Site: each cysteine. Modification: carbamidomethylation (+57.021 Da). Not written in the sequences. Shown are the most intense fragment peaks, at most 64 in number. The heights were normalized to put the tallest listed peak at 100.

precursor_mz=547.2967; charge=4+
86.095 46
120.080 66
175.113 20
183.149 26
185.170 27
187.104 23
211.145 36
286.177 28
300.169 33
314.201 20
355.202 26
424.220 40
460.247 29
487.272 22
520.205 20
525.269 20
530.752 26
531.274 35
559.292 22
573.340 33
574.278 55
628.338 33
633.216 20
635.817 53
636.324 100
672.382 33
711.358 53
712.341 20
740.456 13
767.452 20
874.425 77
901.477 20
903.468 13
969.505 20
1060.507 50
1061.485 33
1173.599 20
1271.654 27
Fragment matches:
- 487.272: y4+
- 711.358: y6+ +HS
- 874.425: y7+ +Y
- 1060.507: y8+ +W
- 530.752: y8++
- 1173.599: y9+ +L
- 635.817: y10++ +P
- 424.220: y10+++
- 286.177: b3+ +TAL
- 86.095: L/I immonium
- 120.080: F immonium
Best match: TALLSLFGIPLWYHSQSPR (0.90)
Modified residues: none; Calculated mass: 2185.1684 Da; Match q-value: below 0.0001; From protein: SUN domain-containing protein 2 (SUN2, Q9UH99); Observed mass: 2185.158 Da; Stretches of unproven order: T1-L3, L4-I9, H14-S15, Q16-R19

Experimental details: Species sampled: Homo sapiens. Enzyme used for proteolysis: trypsin. What were the spectra measured on? TripleTOF 5600.